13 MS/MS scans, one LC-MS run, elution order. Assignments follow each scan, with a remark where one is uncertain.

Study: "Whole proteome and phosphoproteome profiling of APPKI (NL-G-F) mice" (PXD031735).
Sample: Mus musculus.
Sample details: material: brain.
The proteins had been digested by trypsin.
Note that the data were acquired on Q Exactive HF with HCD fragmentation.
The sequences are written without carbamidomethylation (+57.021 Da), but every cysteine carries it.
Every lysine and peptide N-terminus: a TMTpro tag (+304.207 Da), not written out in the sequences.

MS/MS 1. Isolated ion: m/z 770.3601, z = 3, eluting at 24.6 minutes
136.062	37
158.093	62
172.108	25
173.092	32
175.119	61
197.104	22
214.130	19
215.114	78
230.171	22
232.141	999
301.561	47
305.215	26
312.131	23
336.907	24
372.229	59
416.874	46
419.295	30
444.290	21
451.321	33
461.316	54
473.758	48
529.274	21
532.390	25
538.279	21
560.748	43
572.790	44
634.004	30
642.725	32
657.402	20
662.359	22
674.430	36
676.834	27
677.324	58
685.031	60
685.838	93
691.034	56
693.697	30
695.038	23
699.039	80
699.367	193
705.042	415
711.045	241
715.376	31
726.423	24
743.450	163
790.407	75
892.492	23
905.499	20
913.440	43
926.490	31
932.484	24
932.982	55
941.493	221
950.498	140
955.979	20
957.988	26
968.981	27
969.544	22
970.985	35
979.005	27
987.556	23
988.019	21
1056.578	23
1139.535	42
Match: RVNS[Phospho]PES[Phospho]ERLSTAADGR 98%
Organism: Mus musculus
Observed mass: 2308.058 Da
Peak identities: y2 = 232.141, b4-H3PO4 = 743.450, y13-H3PO4²⁺ = 685.838, y2-NH3 = 215.114, y8 = 790.407, y1-NH3 = 158.093, y1 = 175.119, b4-H3PO4²⁺ = 372.229, y7 = 677.324, b1 = 461.316, y9²⁺ = 473.758, y11-H3PO4²⁺ = 572.790, b3 = 674.430, int TA = 173.092, whole tag = 305.215, a2 = 532.390, b6-H3PO4 = 969.544, y10-H2O²⁺ = 529.274, y10²⁺ = 538.279, b3-NH3 = 657.402, y2-H2O = 214.130

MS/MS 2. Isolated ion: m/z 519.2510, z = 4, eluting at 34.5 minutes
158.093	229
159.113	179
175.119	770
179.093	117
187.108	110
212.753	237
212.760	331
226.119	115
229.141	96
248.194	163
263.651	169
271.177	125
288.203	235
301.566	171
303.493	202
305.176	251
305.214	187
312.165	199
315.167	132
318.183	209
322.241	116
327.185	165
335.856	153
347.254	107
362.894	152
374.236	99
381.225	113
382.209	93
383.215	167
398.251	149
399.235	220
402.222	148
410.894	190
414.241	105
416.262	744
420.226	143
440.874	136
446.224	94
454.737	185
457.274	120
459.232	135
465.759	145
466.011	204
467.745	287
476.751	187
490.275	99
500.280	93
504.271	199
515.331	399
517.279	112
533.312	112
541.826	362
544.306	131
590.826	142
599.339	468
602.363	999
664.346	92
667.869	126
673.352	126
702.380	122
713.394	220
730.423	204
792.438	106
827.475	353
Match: S[Phospho]TS[Phospho]HDRVPQSVQIR 50%; alternatively S[Phospho]T[Phospho]SHDRVPQSVQIR 40%; alternatively ST[Phospho]S[Phospho]HDRVPQSVQIR 5%
These differ only in where the modification sits.
Organism: Mus musculus
Observed mass: 2072.975 Da
Peak identities under the best match: y5 = 602.363, y1 = 175.119, y3 = 416.262, y10²⁺ = 599.339, y4 = 515.331, y9²⁺ = 541.826, y7 = 827.475, y2 = 288.203, y1-NH3 = 158.093, y3-NH3 = 399.235, y6-NH3 = 713.394, y6 = 730.423, whole tag = 305.214, int SV-CO = 159.113, y3-H2O = 398.251, y10-NH3²⁺ = 590.826, int QSV = 315.167, y11²⁺ = 667.869, y2-NH3 = 271.177, y12-H3PO4²⁺ = 702.380, int PQ = 226.119, y9-NH3²⁺ = 533.312, int SV = 187.108, y7²⁺ = 414.241

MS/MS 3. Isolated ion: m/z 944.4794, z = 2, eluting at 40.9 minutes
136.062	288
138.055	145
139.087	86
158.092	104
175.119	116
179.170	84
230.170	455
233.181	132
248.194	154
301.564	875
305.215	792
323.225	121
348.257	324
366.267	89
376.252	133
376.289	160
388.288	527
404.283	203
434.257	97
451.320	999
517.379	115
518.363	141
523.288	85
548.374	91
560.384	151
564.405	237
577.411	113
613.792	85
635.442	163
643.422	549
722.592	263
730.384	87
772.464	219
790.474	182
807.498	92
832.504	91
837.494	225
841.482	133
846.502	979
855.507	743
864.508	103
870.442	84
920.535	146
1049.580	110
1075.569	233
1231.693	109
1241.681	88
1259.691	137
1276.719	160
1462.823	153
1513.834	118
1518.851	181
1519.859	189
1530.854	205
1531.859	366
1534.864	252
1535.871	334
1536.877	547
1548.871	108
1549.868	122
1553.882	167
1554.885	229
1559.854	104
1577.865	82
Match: VRT[Phospho]ESS[Phospho]EALK 70%; alternatively VRT[Phospho]ES[Phospho]SEALK 30%
These differ only in where the modification sits.
Organism: Mus musculus
Observed mass: 1886.944 Da
Peak identities under the best match: y1 = 451.320, whole tag = 305.215, b3-H3PO4 = 643.422, y2 = 564.405, b4-H3PO4 = 772.464, b1 = 404.283, y3 = 635.442, a1 = 376.289, b2 = 560.384, y6-H3PO4 = 920.535, y7-H3PO4 = 1049.580, b8-H3PO4²⁺ = 613.792, b4 = 870.442

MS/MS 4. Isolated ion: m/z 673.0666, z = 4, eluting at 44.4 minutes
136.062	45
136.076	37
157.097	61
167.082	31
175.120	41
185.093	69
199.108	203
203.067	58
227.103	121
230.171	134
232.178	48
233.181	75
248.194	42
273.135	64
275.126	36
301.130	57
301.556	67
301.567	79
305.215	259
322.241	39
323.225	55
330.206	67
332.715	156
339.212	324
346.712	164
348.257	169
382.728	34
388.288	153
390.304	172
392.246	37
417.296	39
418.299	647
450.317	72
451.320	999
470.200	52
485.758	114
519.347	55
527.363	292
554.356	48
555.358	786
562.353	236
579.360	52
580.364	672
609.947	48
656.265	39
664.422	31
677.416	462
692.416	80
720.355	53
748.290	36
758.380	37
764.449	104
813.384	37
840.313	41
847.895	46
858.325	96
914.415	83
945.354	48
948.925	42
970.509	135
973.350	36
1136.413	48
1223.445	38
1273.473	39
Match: LHHYDERS[Phospho]DGESDSPEK 98%
Organism: Mus musculus
Observed mass: 2688.237 Da
Peak identities: y1 = 451.320, b2 = 555.358, y2 = 580.364, b1 = 418.299, y3 = 677.416, y3²⁺ = 339.212, a2 = 527.363, whole tag = 305.215, y2-H2O = 562.353, int PE-CO = 199.108, a1 = 390.304, b3²⁺ = 346.712, b5 = 970.509, int PE = 227.103, b5²⁺ = 485.758, y4 = 764.449, b13-H3PO4²⁺ = 914.415, b3 = 692.416, int SP = 185.093, y3-H2O²⁺ = 330.206, int HY-CO = 273.135, int SP-CO = 157.097, int SD = 203.067, int HY = 301.130, b9-H3PO4²⁺ = 720.355, b11-H3PO4²⁺ = 813.384, imm Y = 136.076, int HH = 275.126, y4²⁺ = 382.728, a3 = 664.422, int SP-H2O = 167.082

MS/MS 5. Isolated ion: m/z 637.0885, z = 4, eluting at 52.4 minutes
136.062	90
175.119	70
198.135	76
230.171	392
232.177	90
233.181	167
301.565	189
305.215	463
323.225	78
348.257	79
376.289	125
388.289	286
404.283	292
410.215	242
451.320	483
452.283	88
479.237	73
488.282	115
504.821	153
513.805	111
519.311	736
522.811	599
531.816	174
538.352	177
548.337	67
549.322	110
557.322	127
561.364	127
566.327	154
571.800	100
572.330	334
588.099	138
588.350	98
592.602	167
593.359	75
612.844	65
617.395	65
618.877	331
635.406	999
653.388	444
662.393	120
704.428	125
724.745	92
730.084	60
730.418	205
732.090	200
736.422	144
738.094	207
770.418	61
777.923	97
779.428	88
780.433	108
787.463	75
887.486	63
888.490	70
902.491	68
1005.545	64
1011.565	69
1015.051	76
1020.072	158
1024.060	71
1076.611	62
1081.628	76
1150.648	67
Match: VDGKLDS[Phospho]PSRS[Phospho]PSK 95%
Organism: Mus musculus
Observed mass: 2544.325 Da
Peak identities: y3 = 635.406, b2 = 519.311, y7-H3PO4²⁺ = 522.811, y1 = 451.320, whole tag = 305.215, b7-H3PO4²⁺ = 653.388, b6²⁺ = 618.877, b1 = 404.283, y2 = 538.352, b4²⁺ = 504.821, b5²⁺ = 561.364, y4-H3PO4 = 704.428, a1 = 376.289, y7²⁺ = 571.800, a3 = 548.337, y3-H2O = 617.395

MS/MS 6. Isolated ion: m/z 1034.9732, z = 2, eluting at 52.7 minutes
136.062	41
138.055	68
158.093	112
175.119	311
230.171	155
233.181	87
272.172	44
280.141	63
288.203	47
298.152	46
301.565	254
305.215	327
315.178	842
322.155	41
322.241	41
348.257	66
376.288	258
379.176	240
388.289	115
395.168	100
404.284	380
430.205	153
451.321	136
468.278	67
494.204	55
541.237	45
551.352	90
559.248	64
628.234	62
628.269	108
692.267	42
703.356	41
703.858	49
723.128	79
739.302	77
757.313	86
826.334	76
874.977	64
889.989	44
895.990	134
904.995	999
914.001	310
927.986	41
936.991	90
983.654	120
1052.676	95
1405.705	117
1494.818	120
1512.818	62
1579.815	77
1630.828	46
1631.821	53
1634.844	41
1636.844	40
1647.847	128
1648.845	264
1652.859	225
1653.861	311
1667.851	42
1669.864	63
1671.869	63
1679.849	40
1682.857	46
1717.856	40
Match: VFKS[Phospho]ES[Phospho]EDGM[Oxidation]R 99%
Organism: Mus musculus
Observed mass: 2067.932 Da
Peak identities: y3-CH4SO = 315.178, b1 = 404.284, whole tag = 305.215, y1 = 175.119, a1 = 376.288, y3 = 379.176, y4-CH4SO = 430.205, b3 = 983.654, y1-NH3 = 158.093, b4-H3PO4 = 1052.676, b2 = 551.352, y5-CH4SO = 559.248, y4 = 494.204, y6-H3PO4 = 692.267, y2 = 322.155

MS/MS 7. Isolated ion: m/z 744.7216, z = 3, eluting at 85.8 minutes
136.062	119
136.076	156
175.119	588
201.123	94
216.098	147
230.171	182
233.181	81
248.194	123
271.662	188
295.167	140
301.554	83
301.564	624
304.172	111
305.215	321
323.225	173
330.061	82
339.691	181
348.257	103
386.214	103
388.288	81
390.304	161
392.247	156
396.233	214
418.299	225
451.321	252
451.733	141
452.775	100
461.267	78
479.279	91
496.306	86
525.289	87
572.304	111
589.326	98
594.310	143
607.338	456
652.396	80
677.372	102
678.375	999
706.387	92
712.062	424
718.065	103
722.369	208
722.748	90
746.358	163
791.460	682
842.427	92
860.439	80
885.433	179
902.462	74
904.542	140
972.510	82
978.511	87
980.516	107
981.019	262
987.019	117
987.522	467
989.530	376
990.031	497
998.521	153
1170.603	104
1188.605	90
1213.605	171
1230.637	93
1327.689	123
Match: SSQALLSQLYQS[Phospho]PNRR 99%
Organism: Mus musculus
Observed mass: 2231.143 Da
Peak identities: b4 = 678.375, b5 = 791.460, y1 = 175.119, b3 = 607.338, precursor-H3PO4³⁺ = 712.062, whole tag = 305.215, y4²⁺ = 271.662, imm Y = 136.076, b1 = 392.247, y7-H3PO4²⁺ = 451.733, b6 = 904.542, y9-H3PO4²⁺ = 572.304, b3-H2O = 589.326, y10-H3PO4 = 1230.637, b2 = 479.279, y4-NH3 = 525.289, b2-H2O = 461.267, y7-H3PO4 = 902.462

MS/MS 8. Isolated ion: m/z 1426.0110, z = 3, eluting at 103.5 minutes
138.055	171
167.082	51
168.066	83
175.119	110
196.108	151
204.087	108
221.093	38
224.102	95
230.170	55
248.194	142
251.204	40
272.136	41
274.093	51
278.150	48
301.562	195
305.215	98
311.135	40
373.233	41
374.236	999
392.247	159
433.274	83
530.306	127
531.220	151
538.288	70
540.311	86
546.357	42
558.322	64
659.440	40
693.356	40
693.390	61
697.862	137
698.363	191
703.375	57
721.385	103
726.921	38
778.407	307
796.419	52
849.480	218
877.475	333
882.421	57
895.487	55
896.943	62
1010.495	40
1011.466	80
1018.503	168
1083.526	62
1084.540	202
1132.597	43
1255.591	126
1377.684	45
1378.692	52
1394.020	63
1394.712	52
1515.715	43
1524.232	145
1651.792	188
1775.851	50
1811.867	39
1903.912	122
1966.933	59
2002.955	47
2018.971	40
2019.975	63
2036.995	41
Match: SPS[Phospho]YGVPSAPPTLEGSAEEPFPGGGEGPRPGPSSEQLNR 30%; alternatively SPSYGVPS[Phospho]APPTLEGSAEEPFPGGGEGPRPGPSSEQLNR 30%; alternatively S[Phospho]PSYGVPSAPPTLEGSAEEPFPGGGEGPRPGPSSEQLNR 15%; alternatively SPSYGVPSAPPTLEGS[Phospho]AEEPFPGGGEGPRPGPSSEQLNR 10%
These differ only in where the modification sits.
Organism: Mus musculus
Observed mass: 4275.011 Da
Peak identities under the best match: b6-H3PO4 = 877.475, b5-H3PO4 = 778.407, y10 = 1084.540, y13²⁺ M+1 = 698.363, y20²⁺ = 1018.503, b1 = 392.247, y13²⁺ = 697.862, y4 = 530.306, y1 = 175.119, b4-H3PO4 = 721.385, whole tag = 305.215, int PPTLE = 538.288, b3-H3PO4 = 558.322, y20-NH3 M+1 = 2019.975, y13-NH3 M+1 = 1378.692, y13 = 1394.712, y13-NH3 = 1377.684, b9-H3PO4 = 1132.597, y2-NH3 = 272.136, y20-NH3 = 2018.971

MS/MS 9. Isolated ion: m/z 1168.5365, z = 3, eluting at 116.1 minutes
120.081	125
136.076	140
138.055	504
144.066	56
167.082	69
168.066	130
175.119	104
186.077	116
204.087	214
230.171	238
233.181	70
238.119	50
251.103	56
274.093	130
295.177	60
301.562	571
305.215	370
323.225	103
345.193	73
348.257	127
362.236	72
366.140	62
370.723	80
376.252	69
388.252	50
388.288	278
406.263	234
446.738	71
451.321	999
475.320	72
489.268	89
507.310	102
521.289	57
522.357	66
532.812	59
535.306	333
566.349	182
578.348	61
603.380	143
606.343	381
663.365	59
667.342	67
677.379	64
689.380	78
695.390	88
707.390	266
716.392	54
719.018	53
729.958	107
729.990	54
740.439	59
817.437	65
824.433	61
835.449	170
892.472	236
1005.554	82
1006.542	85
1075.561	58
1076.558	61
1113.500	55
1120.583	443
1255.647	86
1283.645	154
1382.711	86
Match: AVQHLQT[Phospho]ISNLSENQAS[Phospho]EEEDELGELR 30%; alternatively AVQHLQT[Phospho]IS[Phospho]NLSENQASEEEDELGELR 25%; alternatively AVQHLQT[Phospho]ISNLS[Phospho]ENQASEEEDELGELR 25%
These differ only in where the modification sits.
Organism: Mus musculus
Observed mass: 3502.588 Da
Peak identities under the best match: whole tag = 305.215, b3 = 603.380, a1 = 348.257, y1 = 175.119, b4²⁺ = 370.723, b2 = 475.320, b1 = 376.252, b7-H3PO4²⁺ = 532.812, b4 = 740.439, y6 = 716.392

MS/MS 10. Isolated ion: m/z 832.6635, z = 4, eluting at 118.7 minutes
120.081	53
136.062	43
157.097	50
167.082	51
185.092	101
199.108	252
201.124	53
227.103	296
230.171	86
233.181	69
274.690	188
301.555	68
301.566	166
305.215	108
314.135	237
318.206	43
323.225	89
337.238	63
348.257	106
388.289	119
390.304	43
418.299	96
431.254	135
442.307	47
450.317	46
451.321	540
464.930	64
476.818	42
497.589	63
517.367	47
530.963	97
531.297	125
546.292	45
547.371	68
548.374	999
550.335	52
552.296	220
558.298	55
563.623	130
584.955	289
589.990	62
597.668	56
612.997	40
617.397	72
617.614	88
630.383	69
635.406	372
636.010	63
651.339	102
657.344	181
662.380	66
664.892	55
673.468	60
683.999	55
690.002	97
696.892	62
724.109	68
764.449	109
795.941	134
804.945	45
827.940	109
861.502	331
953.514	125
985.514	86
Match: LVRPLS[Phospho]M[Oxidation]SHS[Phospho]FDLSDVTTPESPK 45%; alternatively LVRPLS[Phospho]M[Oxidation]SHSFDLS[Phospho]DVTTPESPK 25%; alternatively LVRPLS[Phospho]M[Oxidation]SHSFDLSDVTT[Phospho]PESPK 15%
These differ only in where the modification sits.
Organism: Mus musculus
Observed mass: 3326.625 Da
Peak identities under the best match: y2 = 548.374, y1 = 451.321, y3 = 635.406, y5 = 861.502, int PE = 227.103, int TP = 199.108, int PES = 314.135, y2²⁺ = 274.690, y5²⁺ = 431.254, y4 = 764.449, whole tag = 305.215, int SP = 185.092, b1 = 418.299, b12³⁺ = 617.614, y3-H2O = 617.397, b9-H3PO4²⁺ = 662.380, b3²⁺ = 337.238, b3 = 673.468, int LS = 201.124, imm F = 120.081, b7-H3PO4²⁺ = 550.335, int SP-H2O = 167.082, int SP-CO = 157.097, b5²⁺ = 442.307, b2 = 517.367, y3²⁺ = 318.206, a1 = 390.304, b6-H3PO4²⁺ = 476.818

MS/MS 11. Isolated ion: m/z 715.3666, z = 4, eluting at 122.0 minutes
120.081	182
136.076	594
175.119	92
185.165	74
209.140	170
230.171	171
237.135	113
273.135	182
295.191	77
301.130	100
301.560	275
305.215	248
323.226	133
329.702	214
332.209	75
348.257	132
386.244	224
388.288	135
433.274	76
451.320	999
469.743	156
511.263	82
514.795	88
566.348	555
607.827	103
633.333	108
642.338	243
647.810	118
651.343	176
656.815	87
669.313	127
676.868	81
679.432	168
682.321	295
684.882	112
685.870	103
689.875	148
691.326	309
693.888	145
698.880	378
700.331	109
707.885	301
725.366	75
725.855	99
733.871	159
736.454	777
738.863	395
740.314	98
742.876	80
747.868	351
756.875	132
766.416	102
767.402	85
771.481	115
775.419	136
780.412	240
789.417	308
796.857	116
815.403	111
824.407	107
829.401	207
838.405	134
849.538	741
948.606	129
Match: QRS[Phospho]LS[Phospho]TSGESLYHVLGLDK 85%; alternatively QRS[Phospho]LSTS[Phospho]GESLYHVLGLDK 5%; alternatively QRS[Phospho]LST[Phospho]SGESLYHVLGLDK 5%
These differ only in where the modification sits.
Organism: Mus musculus
Observed mass: 2857.437 Da
Peak identities under the best match: y1 = 451.320, y4 = 736.454, y5 = 849.538, imm Y = 136.076, y2 = 566.348, whole tag = 305.215, b4-H3PO4²⁺ = 386.244, b3-H3PO4²⁺ = 329.702, int YH-CO = 273.135, int HV-CO = 209.140, y3 = 679.432, b5-H3PO4²⁺ = 469.743, b12-H3PO4²⁺ = 838.405, b11-H3PO4²⁺ = 756.875, y6 = 948.606, b11-H2O²⁺ = 796.857, b4-H3PO4 = 771.481, int HV = 237.135, b10-H3PO4²⁺ = 700.331, int YH = 301.130, b10-H2O²⁺ = 740.314, b9-H3PO4²⁺ = 656.815, b2²⁺ = 295.191, b1 = 433.274

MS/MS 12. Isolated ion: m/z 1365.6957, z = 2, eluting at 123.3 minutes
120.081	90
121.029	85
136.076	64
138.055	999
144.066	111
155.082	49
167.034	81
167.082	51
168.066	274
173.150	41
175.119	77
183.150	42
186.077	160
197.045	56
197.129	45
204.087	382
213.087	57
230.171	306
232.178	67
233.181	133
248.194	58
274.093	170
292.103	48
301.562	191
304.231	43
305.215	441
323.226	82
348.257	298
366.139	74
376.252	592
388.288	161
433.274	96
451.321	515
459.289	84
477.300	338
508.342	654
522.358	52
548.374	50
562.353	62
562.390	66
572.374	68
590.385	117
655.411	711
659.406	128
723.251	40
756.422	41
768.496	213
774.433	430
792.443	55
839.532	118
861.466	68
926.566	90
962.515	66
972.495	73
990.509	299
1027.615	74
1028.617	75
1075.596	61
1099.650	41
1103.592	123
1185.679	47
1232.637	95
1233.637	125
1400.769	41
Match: ATLSDS[Phospho]EIETNSATSAIFGK 75%; alternatively ATLS[Phospho]DSEIETNSATSAIFGK 25%
These differ only in where the modification sits.
Organism: Mus musculus
Observed mass: 2729.377 Da
Peak identities under the best match: y3 = 655.411, y2 = 508.342, b1 = 376.252, y1 = 451.321, whole tag = 305.215, b5-H2O = 774.433, b2 = 477.300, b7-H3PO4 = 990.509, a1 = 348.257, y4 = 768.496, b4-H2O = 659.406, b9-H3PO4 M+1 = 1233.637, b8-H3PO4 = 1103.592, y5 = 839.532, b3 = 590.385, b9-H3PO4 = 1232.637, y6 = 926.566, imm F = 120.081, b2-H2O = 459.289, y7 M+1 = 1028.617, y7 = 1027.615, b3-H2O = 572.374, b6-H3PO4 = 861.466, a3 = 562.390, b5 = 792.443, y9 = 1185.679, y11 = 1400.769

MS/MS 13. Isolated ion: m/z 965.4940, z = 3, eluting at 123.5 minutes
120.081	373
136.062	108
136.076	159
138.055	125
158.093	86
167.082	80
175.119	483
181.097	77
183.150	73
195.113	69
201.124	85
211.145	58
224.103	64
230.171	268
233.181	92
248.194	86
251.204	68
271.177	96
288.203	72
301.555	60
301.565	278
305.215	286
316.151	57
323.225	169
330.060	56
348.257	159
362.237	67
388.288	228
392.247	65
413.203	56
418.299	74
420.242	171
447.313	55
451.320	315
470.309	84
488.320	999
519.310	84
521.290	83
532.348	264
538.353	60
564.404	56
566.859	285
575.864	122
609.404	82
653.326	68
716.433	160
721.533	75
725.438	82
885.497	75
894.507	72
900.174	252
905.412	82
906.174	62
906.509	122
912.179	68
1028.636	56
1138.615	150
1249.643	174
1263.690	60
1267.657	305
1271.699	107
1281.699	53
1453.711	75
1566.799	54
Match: KRTS[Phospho]S[Phospho]IADEGTYTLDSILR 65%; alternatively KRT[Phospho]SS[Phospho]IADEGTYTLDSILR 15%; alternatively KRTS[Phospho]SIADEGT[Phospho]YTLDSILR 5%
These differ only in where the modification sits.
Organism: Mus musculus
Observed mass: 2893.460 Da
Peak identities under the best match: y4 = 488.320, y1 = 175.119, y11 = 1267.657, whole tag = 305.215, b4-H3PO4²⁺ = 532.348, y11-H2O = 1249.643, y6 = 716.433, imm Y = 136.076, y10 = 1138.615, y2-NH3 = 271.177, y1-NH3 = 158.093, y4-H2O = 470.309, y13 = 1453.711, y2 = 288.203, int LDS = 316.151, b2²⁺ = 447.313, y14 = 1566.799